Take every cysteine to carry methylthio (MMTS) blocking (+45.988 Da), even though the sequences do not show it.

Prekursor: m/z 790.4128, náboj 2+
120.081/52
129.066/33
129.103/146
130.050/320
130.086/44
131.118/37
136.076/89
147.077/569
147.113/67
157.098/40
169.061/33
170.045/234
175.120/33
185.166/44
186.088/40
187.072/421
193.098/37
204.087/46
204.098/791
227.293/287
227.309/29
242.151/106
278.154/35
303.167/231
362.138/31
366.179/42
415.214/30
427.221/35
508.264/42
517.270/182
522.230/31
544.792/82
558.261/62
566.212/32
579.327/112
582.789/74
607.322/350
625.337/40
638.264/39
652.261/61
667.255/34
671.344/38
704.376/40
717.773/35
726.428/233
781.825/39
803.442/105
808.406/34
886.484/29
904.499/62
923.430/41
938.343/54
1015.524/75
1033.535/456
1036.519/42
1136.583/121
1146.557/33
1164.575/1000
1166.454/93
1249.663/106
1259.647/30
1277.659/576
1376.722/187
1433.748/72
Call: LQVEHPVTEMIVGQ 0.98
PTMs: none; Chemical formula: C69H114N18O22S; Calculated monoisotopic mass: 1578.8076 Da; Error: +2.2 ppm; Explained intensity: 77%; Bonds covered: 10 of 13; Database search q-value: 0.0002; Neutral mass: 1578.811 Da; Peptide ends: one end was not made by the enzyme
Assignments:
mz,ion
1164.575,b10
204.098,y2
1277.659,b11
147.077,y1
1033.535,b9
187.072,y2-NH3
607.322,b5
130.050,y1-NH3
303.167,y3
1376.722,b12
517.270,b9++
129.103,internal VG-CO
1136.583,a10
579.327,a5
242.151,b2
1249.663,a11
803.442,b7
1015.524,b9-H2O
582.789,b10++
1433.748,b13
558.261,internal PVTEM
904.499,b8
508.264,b9-H2O++
366.179,internal VEH
157.098,internal VG
186.088,y2-H2O
704.376,b6
671.344,internal PVTEMI
427.221,internal PVTE
1146.557,b10-H2O
129.066,y1-H2O
362.138,internal TEM
1259.647,b11-H2O
886.484,b8-H2O

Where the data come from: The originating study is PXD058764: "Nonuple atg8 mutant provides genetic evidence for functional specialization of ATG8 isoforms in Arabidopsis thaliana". Sample source (organism): Arabidopsis thaliana. Sample conditions: strain: Col-0; material: seedlings, 7-day-old; extract: streptavidin pull-down of biotinylated proteins, on-bead trypsin digest. Protease for the digest: trypsin. Setup: Orbitrap Exploris 480, HCD.